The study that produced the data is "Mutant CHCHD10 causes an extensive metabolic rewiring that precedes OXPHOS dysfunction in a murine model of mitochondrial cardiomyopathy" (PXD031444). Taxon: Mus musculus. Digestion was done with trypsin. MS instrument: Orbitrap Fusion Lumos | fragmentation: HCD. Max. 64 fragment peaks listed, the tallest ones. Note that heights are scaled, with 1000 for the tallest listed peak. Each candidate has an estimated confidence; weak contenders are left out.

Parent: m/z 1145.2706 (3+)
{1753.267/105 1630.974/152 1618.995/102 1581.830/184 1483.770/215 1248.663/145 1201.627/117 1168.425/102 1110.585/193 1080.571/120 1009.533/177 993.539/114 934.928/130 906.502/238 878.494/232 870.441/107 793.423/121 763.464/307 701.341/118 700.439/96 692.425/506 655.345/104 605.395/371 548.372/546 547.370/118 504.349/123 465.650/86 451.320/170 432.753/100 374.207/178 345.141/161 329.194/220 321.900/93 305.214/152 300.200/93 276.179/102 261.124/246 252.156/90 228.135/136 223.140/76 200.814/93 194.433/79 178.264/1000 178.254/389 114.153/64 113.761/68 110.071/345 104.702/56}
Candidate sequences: {"AK(+304.21)C(+57.02)ELSSSVQTDINLPYLTMDASGPK(+304.21)": "near certain"}
Mods: a TMTpro tag on K2, carbamidomethylation on C3 and a TMTpro tag on K26; Chemical formula: C136[13C]14H247N33[15N]4O49S2; Theoretical neutral mass: 3432.7766 Da; Matched intensity: 50%; Cleavages seen: 14 of 25; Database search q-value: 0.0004; Organism: Mus musculus
Peaks accounted for: 228.135 is VQ internal; 261.124 is PY internal; 305.214 is whole tag; 345.141 is QTD internal; 374.207 is LPY internal; 451.320 is y1; 504.349 is b2; 548.372 is y2; 605.395 is y3; 692.425 is y4; 763.464 is y5; 793.423 is b4; 878.494 is y6; 906.502 is b5; 993.539 is b6; 1009.533 is y7; 1080.571 is b7; 1110.585 is y8; 1248.663 is b9-H2O; 1483.770 is y11